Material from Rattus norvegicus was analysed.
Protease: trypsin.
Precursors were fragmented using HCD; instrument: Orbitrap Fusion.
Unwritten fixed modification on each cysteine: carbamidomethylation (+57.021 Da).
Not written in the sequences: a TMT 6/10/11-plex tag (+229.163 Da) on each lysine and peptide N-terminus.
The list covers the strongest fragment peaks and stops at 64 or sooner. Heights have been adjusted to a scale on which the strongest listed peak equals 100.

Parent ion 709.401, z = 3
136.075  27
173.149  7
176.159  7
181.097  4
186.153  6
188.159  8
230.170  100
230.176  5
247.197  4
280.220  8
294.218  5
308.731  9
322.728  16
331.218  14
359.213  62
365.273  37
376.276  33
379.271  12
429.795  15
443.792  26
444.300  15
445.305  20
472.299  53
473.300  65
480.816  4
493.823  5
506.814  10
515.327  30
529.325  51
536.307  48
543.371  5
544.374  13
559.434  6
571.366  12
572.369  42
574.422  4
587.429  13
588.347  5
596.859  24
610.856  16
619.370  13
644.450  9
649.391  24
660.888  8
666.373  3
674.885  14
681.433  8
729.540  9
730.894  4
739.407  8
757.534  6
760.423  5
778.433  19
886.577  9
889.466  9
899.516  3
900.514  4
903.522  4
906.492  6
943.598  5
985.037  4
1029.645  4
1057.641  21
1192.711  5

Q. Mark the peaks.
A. 376.28 [y_1], 536.31 [y_2], 649.39 [y_3], 778.43 [y_4], 906.49 [y_5], 587.43 [b_1], 294.22 [b_1^2+], 644.45 [b_2], 322.73 [b_2^2+], 757.53 [b_3], 379.27 [b_3^2+], 886.58 [b_4], 443.79 [b_4^2+], 943.60 [b_5], 472.30 [b_5^2+], 1057.64 [b_6], 529.33 [b_6^2+], 610.86 [b_7^2+], 674.89 [b_8^2+], 739.41 [b_9^2+], 760.42 [y_4-18], 889.47 [y_5-17], 666.37 [b_8-17^2+], 730.89 [b_9-17^2+], 559.43 [a_1], 729.54 [a_3], 1029.65 [a_6], 136.08 [Y immonium], 230.17 [tag ion]

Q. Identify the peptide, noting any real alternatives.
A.
#1 KGIEGNYQELCK (confidence 99%)

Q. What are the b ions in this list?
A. b1, b2, b3, b4, b5, b6, b7, b8 and b9.

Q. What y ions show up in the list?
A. y1, y2, y3, y4 and y5.

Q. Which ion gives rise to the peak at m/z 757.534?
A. m/z 757.534 = b_3; the first 3 residues (KGI), charge 1+.